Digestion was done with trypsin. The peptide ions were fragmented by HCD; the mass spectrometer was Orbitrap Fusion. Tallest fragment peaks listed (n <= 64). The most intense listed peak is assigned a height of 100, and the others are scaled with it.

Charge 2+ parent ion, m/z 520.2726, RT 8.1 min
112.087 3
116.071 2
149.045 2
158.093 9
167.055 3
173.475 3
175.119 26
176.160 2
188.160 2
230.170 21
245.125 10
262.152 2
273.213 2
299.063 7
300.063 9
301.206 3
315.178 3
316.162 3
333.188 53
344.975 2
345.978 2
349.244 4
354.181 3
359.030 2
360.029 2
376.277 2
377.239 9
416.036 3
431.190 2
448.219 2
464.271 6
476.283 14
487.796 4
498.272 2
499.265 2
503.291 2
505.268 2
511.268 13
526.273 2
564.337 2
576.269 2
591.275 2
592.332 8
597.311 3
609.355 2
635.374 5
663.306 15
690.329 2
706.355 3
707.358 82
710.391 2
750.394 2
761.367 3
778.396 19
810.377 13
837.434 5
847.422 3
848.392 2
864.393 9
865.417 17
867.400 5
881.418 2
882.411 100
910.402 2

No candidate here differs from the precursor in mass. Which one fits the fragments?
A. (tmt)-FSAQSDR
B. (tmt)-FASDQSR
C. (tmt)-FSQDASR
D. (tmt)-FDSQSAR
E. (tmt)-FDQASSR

Option C, (tmt)-FSQDASR. How many b and y ions does each candidate match? 7 for A, 6 for B, 11 for C, 6 for D and 6 for E.

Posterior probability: 99%
Assignments:
| m/z | ion |
|---|---|
| 707.36 | b4 |
| 333.19 | y3 |
| 175.12 | y1 |
| 230.17 | cleaved tag |
| 778.40 | b5 |
| 663.31 | y6 |
| 511.27 | precursor-H2O++ |
| 245.13 | y2-NH3 |
| 377.24 | b1 |
| 158.09 | y1-NH3 |
| 592.33 | b3 |
| 464.27 | b2 |
| 349.24 | a1 |
| 847.42 | b6-H2O |
| 112.09 | immonium R-NH3 |
| 316.16 | y3-NH3 |
| 315.18 | y3-H2O |
| 761.37 | b5-NH3 |
| 262.15 | y2 |
| 690.33 | b4-NH3 |
| 564.34 | a3 |
| 750.39 | a5 |
| 431.19 | y4-NH3 |
| 576.27 | y5 |
| 448.22 | y4 |
| 848.39 | b6-NH3 |